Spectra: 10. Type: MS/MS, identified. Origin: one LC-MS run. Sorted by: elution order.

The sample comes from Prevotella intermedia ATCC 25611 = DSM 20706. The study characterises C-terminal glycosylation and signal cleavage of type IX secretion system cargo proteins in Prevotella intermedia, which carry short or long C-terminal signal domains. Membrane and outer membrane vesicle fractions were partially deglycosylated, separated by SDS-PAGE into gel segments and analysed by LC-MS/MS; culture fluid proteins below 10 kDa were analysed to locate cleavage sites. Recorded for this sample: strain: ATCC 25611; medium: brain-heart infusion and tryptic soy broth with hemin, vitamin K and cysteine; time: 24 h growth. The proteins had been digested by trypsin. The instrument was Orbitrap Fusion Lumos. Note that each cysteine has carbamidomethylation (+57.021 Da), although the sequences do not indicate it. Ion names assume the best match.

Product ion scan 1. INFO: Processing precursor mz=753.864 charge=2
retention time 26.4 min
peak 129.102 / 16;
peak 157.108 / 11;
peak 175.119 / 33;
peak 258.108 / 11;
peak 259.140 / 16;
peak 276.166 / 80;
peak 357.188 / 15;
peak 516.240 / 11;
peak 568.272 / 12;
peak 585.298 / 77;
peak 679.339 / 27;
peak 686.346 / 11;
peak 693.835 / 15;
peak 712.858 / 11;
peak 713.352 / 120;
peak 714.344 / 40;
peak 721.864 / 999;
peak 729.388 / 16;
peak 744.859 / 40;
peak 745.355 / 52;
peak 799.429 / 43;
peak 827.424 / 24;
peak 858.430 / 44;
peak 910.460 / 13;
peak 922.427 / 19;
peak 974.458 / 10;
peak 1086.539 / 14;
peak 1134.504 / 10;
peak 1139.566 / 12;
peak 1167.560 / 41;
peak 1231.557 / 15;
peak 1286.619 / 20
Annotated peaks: y(1) +R at 175.119, y(2) +T at 276.166, y(7) at 922.427, b(3) +RAE at 357.188, b(5) +LD at 585.298, b(6) +E at 714.344, b(7) +I at 827.424, b(8) +M[Oxidation] at 974.458, b(10) +QE at 1231.557, y(1)-H2O at 157.108, y(2)-NH3 at 259.140, y(4)-NH3 at 516.240, y(6)-CH4SO at 729.388, y(7)-CH4SO at 858.430, y(9)-CH4SO at 1086.539, y(11)-CH4SO at 1286.619, b(5)-NH3 at 568.272, b(8)-CH4SO at 910.460, b(10)-CH4SO at 1167.560, a(6) at 686.346, a(7) at 799.429, precursor-CH4SO(2+) at 721.864, precursor-H2O(2+) at 744.859, precursor-NH3(2+) at 745.355
Candidate sequences:
1. RAELDEIM[Oxidation]QETR | 99%
Neutral mass: 1505.713 Da; Residues whose order the peaks leave open: R1-E3, L4-D5, Q9-E10

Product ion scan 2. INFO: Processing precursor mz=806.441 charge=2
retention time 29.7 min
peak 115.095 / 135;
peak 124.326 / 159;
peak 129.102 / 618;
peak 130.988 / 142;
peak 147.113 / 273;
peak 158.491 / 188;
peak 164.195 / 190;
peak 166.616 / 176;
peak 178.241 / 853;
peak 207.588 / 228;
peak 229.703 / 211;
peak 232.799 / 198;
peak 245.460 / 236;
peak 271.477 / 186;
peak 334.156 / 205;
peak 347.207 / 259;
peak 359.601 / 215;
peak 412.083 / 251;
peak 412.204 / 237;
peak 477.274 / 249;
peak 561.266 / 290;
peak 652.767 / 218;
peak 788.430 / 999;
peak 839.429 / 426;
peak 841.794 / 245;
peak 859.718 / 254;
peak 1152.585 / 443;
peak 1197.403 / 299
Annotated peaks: y(1) +K at 147.113, y(7) at 839.429, b(3) +KFA at 347.207, b(10) at 1152.585, y(1)-H2O at 129.102
Candidate sequences:
1. KFAIEAIYTDKQGK | 90%
Neutral mass: 1610.867 Da; Residues whose order the peaks leave open: K1-A3, I4-I7, Y8-D10, K11-G13

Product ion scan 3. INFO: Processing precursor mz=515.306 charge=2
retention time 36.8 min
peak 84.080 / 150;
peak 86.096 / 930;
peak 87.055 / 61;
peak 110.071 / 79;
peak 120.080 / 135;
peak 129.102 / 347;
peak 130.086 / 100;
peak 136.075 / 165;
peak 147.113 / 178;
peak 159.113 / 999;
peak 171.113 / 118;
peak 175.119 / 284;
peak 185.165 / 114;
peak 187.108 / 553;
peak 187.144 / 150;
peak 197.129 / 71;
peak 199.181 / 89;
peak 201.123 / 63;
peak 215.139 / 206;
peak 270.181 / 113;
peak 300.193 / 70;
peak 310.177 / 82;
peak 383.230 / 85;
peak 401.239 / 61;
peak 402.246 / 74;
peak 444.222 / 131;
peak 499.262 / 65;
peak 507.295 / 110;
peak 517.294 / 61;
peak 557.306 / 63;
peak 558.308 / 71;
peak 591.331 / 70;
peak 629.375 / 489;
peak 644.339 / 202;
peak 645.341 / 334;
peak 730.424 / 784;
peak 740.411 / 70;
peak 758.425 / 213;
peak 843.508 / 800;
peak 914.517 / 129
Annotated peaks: y(1) +R at 175.119, y(3) +LN at 402.246, y(5) +IN at 629.375, y(6) +T at 730.424, y(7) +L at 843.508, b(2) +SV at 187.108, b(3) +L at 300.193, b(4) +T at 401.239, y(4)-NH3 at 499.262, b(4)-H2O at 383.230, a(2) at 159.113, LT-CO internal at 187.144, LT-H2O internal at 197.129, LT internal at 215.139, imm L/I at 86.096, imm N at 87.055
Candidate sequences:
1. SVLTINLNR | 99%
Neutral mass: 1028.597 Da; Residues whose order the peaks leave open: S1-V2, I5-N6, L7-N8
Likely co-fragmented peptide: IGVISIGPDR, charge 2, m/z 513.80; its peaks: b(2) at 171.113, b(3) at 270.181, y(4) at 444.222, y(5) at 557.306, y(6) at 644.339

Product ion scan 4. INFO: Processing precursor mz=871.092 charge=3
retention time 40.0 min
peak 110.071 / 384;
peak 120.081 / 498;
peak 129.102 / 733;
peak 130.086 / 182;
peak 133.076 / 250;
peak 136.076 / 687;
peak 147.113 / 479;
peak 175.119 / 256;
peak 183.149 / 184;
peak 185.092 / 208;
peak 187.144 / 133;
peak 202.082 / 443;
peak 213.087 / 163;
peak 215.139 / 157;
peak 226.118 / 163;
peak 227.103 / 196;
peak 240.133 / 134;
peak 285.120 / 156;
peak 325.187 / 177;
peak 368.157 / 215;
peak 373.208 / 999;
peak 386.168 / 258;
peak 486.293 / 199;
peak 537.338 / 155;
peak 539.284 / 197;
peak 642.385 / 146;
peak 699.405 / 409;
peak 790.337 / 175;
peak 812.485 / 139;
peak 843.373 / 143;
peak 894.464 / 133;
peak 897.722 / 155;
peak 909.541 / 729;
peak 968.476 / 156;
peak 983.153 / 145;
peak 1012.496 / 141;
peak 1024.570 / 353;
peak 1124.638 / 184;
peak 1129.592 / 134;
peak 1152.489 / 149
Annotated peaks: y(1) +K at 147.113, y(3) +PE at 373.208, y(4) +L at 486.293, y(6) +GV at 642.385, y(7) +G at 699.405, y(8) +I at 812.485, y(9) +P at 909.541, y(10) +D at 1024.570, b(2) +SN at 202.082, y(1)-H2O at 129.102, y(1)-NH3 at 130.086, b(3)-H2O at 285.120, b(4)-H2O at 386.168, b(8)-NH3 at 790.337, DP-CO internal at 185.092, DP internal at 213.087, PE internal at 227.103, PIGG internal at 325.187, PIGGVL internal at 537.338, imm F at 120.081, imm Y at 136.076
Candidate sequences:
1. SNTTFANAQKDM[Oxidation]YVDPIGGVLPEK | 90%
Protein: Glutamine-dependent NAD(+) synthetase (nadE, A0A2D3LMP4); Residues: 279-302; Taxon: Prevotella intermedia; Neutral mass: 2610.254 Da; Residues whose order the peaks leave open: S1-N2, T3-V14, G19-V20, P22-E23

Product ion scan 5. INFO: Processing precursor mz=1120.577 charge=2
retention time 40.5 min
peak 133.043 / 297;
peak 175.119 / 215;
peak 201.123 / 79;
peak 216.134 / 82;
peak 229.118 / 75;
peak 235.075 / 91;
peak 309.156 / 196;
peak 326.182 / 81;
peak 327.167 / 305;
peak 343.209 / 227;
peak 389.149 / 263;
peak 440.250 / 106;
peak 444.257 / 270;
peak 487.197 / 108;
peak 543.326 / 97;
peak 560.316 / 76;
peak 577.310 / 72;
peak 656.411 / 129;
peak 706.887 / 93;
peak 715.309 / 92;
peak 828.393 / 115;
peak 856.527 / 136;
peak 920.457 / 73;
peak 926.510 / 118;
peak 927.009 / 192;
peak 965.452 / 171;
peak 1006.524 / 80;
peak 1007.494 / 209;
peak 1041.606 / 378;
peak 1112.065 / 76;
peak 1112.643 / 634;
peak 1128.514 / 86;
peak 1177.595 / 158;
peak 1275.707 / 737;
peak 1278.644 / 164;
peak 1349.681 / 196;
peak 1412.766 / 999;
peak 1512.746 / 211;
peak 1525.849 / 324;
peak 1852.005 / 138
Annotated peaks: y(1) +R at 175.119, y(3) +PA at 343.209, y(4) +T at 444.257, y(5) +V at 543.326, y(6) +L at 656.411, y(8) +TV at 856.527, y(10) +GQ at 1041.606, y(11) +A at 1112.643, y(12) +Y at 1275.707, y(13) +H at 1412.766, y(13)(2+) at 706.887, y(14) +I at 1525.849, y(17) +PTQ at 1852.005, y(17)(2+) at 926.510, y(18)(2+) +C at 1006.524, b(2) +DL at 229.118, b(3) +C at 389.149, b(6) +PTQ at 715.309, b(7) +I at 828.393, b(8) +H at 965.452, b(9) +Y at 1128.514, y(3)-NH3 at 326.182, a(2) at 201.123, precursor-NH3(2+) at 1112.065, PTQ-H2O internal at 309.156, PTQ internal at 327.167, PTQI internal at 440.250, CPTQ internal at 487.197, PTQIH internal at 577.310, imm C(cam) at 133.043, y(17)(2+)+i at 927.009
Candidate sequences:
1. DLCPTQIHYAGQTVLVTPAR | 99%
Neutral mass: 2239.139 Da; Residues whose order the peaks leave open: D1-L2, P4-Q6, G11-Q12, T13-V14, P18-A19

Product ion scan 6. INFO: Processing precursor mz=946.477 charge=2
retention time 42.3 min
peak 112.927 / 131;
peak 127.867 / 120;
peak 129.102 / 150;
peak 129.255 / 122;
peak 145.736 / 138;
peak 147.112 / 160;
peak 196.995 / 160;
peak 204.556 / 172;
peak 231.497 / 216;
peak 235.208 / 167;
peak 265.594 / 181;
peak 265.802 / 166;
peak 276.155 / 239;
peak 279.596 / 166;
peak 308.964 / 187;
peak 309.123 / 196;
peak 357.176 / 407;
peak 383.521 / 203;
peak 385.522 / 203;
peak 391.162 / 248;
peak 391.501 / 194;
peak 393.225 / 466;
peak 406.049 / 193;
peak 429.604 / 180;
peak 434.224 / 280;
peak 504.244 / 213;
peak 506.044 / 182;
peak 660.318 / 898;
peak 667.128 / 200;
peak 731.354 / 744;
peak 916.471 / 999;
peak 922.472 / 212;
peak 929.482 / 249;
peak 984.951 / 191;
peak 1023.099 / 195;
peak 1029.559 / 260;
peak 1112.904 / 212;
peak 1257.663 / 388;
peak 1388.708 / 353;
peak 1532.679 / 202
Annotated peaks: y(1) +K at 147.112, y(2) +E at 276.155, y(4) +SA at 434.224, y(6) +PE at 660.318, y(7) +A at 731.354, y(9) +GK at 916.471, y(10) +I at 1029.559, y(12) +DL at 1257.663, y(13) +M at 1388.708, b(3) +LDQ at 357.176, b(4) +F at 504.244, y(1)-H2O at 129.102, DQF internal at 391.162
Candidate sequences:
1. LDQFMDLIGKAPESAEK | 99%
Neutral mass: 1890.939 Da; Residues whose order the peaks leave open: L1-Q3, D6-L7, G9-K10, P12-E13, S14-A15

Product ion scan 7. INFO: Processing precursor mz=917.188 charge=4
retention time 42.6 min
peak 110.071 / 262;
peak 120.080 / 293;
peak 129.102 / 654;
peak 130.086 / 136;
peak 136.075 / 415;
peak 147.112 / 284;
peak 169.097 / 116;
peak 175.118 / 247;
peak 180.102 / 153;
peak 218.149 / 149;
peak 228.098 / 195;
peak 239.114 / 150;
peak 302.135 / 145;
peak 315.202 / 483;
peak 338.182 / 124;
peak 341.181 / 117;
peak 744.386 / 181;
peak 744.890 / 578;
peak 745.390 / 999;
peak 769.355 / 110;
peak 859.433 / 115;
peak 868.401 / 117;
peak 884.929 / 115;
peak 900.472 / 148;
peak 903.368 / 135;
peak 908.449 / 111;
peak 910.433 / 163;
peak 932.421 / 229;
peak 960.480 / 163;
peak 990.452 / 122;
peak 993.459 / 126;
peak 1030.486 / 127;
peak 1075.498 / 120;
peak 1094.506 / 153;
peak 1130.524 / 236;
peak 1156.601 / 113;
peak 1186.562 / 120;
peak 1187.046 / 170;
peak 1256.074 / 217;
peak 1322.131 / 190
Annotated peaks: y(1) +K at 147.112, y(2) +A at 218.149, y(3) +P at 315.202, y(7) at 769.355, y(8) +Y at 932.421, b(8) at 859.433, b(9) +T at 960.480, b(11) +PV at 1156.601, b(20)(2+) at 1094.506, b(22)(2+) +AL at 1186.562, y(1)-H2O at 129.102, y(1)-NH3 at 130.086, y(10)-NH3 at 1130.524, b(3)-H2O at 228.098, b(4)-H2O at 341.181, PA internal at 169.097, HT internal at 239.114, TVH internal at 338.182, imm H at 110.071, imm F at 120.080, imm Y at 136.075
Candidate sequences:
1. ASSLYTVHTPVPAGHDYFDEALFSKYM[Oxidation]SGYPAK | 90%
Neutral mass: 3664.723 Da; Residues whose order the peaks leave open: A1-H8, P10-V11, P12-E20, A21-L22, F23-K25, M27-Y30

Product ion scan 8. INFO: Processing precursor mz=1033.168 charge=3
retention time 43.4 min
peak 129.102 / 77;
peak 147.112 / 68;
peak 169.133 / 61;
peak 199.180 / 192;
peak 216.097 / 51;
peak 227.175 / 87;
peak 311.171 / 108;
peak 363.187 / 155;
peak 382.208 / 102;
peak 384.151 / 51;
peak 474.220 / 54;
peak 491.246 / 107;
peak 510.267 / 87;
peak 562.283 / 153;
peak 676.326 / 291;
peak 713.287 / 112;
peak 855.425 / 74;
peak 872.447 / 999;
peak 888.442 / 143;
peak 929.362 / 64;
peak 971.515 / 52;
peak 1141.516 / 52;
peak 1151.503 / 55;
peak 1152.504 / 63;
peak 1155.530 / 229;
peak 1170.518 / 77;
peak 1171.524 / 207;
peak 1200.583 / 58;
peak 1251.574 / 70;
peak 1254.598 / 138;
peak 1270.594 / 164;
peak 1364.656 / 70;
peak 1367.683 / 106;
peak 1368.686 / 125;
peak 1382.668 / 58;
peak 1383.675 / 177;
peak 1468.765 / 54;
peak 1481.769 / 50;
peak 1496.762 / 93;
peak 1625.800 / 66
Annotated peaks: y(1) +K at 147.112, y(3) +SE at 363.187, y(4) +Q at 491.246, y(8) at 888.442, b(2) +II at 227.175, b(9) at 1155.530, b(10) +V at 1254.598, b(11) +L at 1367.683, y(1)-H2O at 129.102, y(4)-NH3 at 474.220, a(2) at 199.180, NVP internal at 311.171, b(11)+i at 1368.686
Candidate sequences:
1. IITDYRDYDVLIEGNTDNVPVNSQSEK | 90%
Neutral mass: 3096.482 Da; Residues whose order the peaks leave open: T3-D9, I12-V19, P20-S23, S25-E26

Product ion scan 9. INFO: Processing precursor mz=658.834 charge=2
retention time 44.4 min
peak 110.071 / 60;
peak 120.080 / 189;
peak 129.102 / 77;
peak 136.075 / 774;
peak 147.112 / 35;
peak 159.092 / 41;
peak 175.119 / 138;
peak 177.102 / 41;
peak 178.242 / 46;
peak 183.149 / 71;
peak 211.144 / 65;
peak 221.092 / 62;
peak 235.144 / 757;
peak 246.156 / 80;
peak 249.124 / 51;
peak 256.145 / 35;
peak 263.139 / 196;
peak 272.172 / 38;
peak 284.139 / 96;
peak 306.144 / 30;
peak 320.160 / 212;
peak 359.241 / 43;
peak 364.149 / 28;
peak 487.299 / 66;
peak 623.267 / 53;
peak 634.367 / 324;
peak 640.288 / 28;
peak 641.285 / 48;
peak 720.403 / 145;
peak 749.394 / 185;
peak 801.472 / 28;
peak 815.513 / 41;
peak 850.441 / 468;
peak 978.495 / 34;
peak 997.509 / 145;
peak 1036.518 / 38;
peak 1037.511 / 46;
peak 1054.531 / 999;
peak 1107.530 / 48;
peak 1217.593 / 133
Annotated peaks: y(1) +R at 175.119, y(2) +A at 246.156, y(3) +I at 359.241, y(4) +Q at 487.299, y(5) +F at 634.367, y(6) +D at 749.394, y(7) +T at 850.441, y(8) +F at 997.509, y(9) +G at 1054.531, y(10) +Y at 1217.593, b(2) +VY at 263.139, b(3) +G at 320.160, y(9)-H2O at 1036.518, y(9)-NH3 at 1037.511, a(2) at 235.144, YG internal at 221.092, FT internal at 249.124, GFT internal at 306.144, FTD internal at 364.149, imm F at 120.080, imm Y at 136.075
Candidate sequences:
1. VYGFTDFQIAR | 99%
Neutral mass: 1315.653 Da; Residues whose order the peaks leave open: none

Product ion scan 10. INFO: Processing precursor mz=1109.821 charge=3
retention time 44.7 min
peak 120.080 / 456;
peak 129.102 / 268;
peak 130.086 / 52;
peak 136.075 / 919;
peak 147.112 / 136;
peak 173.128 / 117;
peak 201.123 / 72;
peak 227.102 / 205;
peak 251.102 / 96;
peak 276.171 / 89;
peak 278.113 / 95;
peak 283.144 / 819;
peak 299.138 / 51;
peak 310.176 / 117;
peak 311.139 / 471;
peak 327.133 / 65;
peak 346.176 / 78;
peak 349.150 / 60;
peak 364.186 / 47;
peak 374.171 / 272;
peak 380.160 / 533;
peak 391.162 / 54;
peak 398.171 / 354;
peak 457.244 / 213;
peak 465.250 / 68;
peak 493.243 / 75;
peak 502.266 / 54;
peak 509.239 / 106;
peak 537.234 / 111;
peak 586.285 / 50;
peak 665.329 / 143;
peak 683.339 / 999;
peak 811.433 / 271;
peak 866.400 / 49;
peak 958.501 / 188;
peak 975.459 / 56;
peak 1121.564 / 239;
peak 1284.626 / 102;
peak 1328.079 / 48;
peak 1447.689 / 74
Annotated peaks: y(1) +K at 147.112, y(2) +Y at 310.176, y(3) +F at 457.244, y(4) +E at 586.285, y(5) +P at 683.339, y(6) +K at 811.433, y(7) +F at 958.501, y(8) +Y at 1121.564, y(9) +Y at 1284.626, y(10) +Y at 1447.689, b(2) +FY at 311.139, b(3) +S at 398.171, y(1)-H2O at 129.102, y(1)-NH3 at 130.086, y(5)-H2O at 665.329, b(3)-H2O at 380.160, b(4)-H2O at 493.243, a(2) at 283.144, SI-CO internal at 173.128, SI internal at 201.123, PE internal at 227.102, YS internal at 251.102, FK internal at 276.171, YN internal at 278.113, YY-CO internal at 299.138, YY internal at 327.133, YSI-H2O internal at 346.176, YNA internal at 349.150, YSI internal at 364.186, PEF internal at 374.171, M[Oxidation]DK internal at 391.162, FKPE internal at 502.266, PEFY internal at 537.234, imm F at 120.080, imm Y at 136.075
Candidate sequences:
1. FYSIYNATM[Oxidation]DKDNADDYYYFKPEFYK | 90%
Protein: GNAT family N-acetyltransferase (CTM62_01150, A0A2D3L4G2); Residues: 192-217; Taxon: Prevotella intermedia; Neutral mass: 3326.441 Da; Residues whose order the peaks leave open: F1-Y2, I4-D16